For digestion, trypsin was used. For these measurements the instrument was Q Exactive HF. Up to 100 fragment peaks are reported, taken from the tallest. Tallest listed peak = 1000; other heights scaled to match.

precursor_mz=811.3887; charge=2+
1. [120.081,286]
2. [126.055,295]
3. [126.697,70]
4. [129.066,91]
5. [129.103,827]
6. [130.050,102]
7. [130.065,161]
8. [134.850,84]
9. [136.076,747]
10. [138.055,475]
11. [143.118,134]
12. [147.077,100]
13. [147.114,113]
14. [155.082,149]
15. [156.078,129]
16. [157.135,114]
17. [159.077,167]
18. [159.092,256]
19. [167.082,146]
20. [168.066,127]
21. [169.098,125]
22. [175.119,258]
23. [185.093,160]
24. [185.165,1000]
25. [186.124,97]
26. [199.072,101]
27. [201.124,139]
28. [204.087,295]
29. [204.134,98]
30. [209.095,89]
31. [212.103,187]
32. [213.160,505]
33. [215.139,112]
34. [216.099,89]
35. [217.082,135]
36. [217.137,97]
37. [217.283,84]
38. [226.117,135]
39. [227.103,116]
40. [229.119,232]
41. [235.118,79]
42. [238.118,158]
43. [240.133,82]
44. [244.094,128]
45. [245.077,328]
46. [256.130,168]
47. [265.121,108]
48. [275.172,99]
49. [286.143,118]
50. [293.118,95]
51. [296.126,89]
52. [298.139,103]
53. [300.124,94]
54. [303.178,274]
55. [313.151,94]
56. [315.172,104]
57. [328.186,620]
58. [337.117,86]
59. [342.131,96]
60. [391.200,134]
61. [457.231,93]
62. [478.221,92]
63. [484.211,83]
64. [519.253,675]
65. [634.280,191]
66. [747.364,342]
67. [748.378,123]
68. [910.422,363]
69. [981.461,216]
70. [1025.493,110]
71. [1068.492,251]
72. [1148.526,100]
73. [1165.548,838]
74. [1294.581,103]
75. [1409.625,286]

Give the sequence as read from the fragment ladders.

The uncharged mass of the precursor at m/z 811.3887 (2+) is 1620.763 Da.

y series | from C-terminus | start H2O + H+ (19.018):
y1 175.119: +156.101 = R
y2 303.178: +128.059 = Q
y4 519.253: +216.075 = a gap (could be C + L/I, or D + T, or E + S, in either order)
y5 634.280: +115.027 = D
y6 747.364: +113.084 = L/I
y7 910.422: +163.058 = Y
y8 981.461: +71.039 = A
y9 1068.492: +87.031 = S
y10 1165.548: +97.056 = P
y11 1294.581: +129.033 = E
y12 1409.625: +115.044 = D
Going from the last y ion to the whole peptide (MH+): 212.15 = a gap (could be L/I + V, in either order)

b ions, from the N-terminus, starting at a proton (1.007):
b2 213.160: +212.153 = a gap (could be L/I + V, in either order)
b3 328.186: +115.026 = D
b4 457.231: +129.045 = E

What the steps support is {212.153}DEPSAYLD{216.075}QR; they leave the rest open. Read L as L or I.

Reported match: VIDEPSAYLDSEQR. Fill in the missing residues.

212.153 = VI (calculated 212.152)
216.075 = SE (calculated 216.075)
Total: 1620.763 Da calculated, 1620.763 Da from the precursor.

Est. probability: 0.99
Ion assignments: 136.076 is immonium Y; 159.077 is int(SA); 167.082 is int(PS-H2O); 175.119 is y1; 185.093 is int(PS); 185.165 is a2; 199.072 is int(SE-H2O); 201.124 is int(ID-CO); 213.160 is b2; 217.082 is int(SE); 227.103 is int(EP); 229.119 is int(ID); 238.118 is int(PSA-H2O); 245.077 is int(DE); 256.130 is int(PSA); 303.178 is y2; 328.186 is b3; 342.131 is int(DEP); 457.231 is b4; 519.253 is y4; 634.280 is y5; 747.364 is y6; 910.422 is y7; 981.461 is y8; 1068.492 is y9; 1148.526 is y10-NH3; 1165.548 is y10; 1294.581 is y11; 1409.625 is y12